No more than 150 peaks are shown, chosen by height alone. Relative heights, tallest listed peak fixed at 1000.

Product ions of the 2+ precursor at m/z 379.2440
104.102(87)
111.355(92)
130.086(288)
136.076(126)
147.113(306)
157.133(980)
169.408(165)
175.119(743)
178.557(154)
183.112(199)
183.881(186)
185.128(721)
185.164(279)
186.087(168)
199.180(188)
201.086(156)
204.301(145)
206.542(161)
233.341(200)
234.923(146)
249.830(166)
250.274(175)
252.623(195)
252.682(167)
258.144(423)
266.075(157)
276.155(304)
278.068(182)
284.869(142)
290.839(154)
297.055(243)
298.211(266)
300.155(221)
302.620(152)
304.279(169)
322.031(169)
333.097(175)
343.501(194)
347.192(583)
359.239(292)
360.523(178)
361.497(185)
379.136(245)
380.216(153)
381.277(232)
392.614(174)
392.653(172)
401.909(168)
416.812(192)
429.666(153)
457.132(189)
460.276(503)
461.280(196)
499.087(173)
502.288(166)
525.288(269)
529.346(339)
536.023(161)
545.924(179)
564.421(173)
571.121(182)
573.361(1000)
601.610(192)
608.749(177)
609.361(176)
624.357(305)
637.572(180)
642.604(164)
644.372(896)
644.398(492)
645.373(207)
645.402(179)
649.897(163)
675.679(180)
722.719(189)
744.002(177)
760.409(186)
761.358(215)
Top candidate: IAILAEK, low, 50%; LALLAEK, low, 50%
Matched peaks (first sequence): 130.086 y1-NH3, 147.113 y1, 157.133 a2, 185.128 b2, 258.144 y2-H2O, 276.155 y2, 298.211 b3, 347.192 y3, 460.276 y4, 461.280 y4 isotope, 573.361 y5, 644.398 y6, 645.402 y6 isotope

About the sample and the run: Sample: Chlamydomonas reinhardtii. Sample details: material: soluble secretome of mating gametes; extract: SDS-PAGE gel slice, tryptic digest. Digestion was done with trypsin. The mass spectrometer was Orbitrap Fusion.